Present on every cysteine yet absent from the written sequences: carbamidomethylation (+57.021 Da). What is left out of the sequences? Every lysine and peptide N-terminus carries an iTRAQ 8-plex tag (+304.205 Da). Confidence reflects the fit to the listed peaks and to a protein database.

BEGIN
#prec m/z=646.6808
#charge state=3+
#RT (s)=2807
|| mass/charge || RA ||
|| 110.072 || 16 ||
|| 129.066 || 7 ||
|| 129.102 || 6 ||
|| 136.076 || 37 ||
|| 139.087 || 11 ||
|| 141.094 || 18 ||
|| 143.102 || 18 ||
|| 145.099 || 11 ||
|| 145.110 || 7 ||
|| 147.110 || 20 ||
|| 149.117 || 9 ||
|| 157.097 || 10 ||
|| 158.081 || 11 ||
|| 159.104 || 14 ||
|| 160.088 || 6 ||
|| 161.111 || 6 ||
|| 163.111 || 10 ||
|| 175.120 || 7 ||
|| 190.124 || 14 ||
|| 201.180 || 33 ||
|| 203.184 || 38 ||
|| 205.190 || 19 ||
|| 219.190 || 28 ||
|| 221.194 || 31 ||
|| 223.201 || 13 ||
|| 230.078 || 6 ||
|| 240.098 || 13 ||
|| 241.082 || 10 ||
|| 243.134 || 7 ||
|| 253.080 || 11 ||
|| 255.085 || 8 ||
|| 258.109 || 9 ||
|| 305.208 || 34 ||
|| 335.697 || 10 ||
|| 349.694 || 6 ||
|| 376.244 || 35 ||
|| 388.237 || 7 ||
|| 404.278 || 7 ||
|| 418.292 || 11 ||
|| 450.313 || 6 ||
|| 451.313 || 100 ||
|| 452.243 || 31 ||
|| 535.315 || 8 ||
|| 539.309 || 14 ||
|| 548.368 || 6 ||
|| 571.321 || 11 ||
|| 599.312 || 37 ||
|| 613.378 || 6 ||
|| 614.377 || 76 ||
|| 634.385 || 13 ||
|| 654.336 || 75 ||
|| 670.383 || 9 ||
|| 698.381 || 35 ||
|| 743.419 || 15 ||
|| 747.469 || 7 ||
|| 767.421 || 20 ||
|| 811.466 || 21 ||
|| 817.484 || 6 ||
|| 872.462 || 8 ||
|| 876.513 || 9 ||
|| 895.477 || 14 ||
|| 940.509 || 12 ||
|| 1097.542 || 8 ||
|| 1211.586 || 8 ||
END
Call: AYDLQSDNLYK
Estimated confidence: uncertain
Other candidates: AYDLQSDNIYK - uncertain
The I/L forms fit the peaks equally well.
Neutral mass: 1937.021 Da
What each peak is for the leading candidate:
| m/z | ion |
|---|---|
| 136.076 | Imm-Y |
| 376.244 | b1+ |
| 451.313 | y1+ |
| 539.309 | b2+ |
| 614.377 | y2+ |
| 654.336 | b3+ |
| 767.421 | b4+ |
| 895.477 | b5+ |
| 1097.542 | b7+ |
| 1211.586 | b8+ |

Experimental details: The sample derives from Sus scrofa domesticus. Muscle lysed in SDS/urea buffer with PMSF, reduced with TCEP, alkylated with iodoacetamide, trypsin digested, iTRAQ 8-plex labelled, pooled and fractionated; nano-LC-MS/MS on an Orbitrap instrument. The sample: run type: fraction series; strain: Duroc x Landrace x Large White crossbred; material: longissimus dorsi skeletal muscle; multiplexed diets: control (1.31% lysine), lysine deficiency (0.83% lysine), lysine rescue, pooled reference; fraction: 10. Protease used: trypsin. Recorded with HCD fragmentation (instrument: Orbitrap Fusion).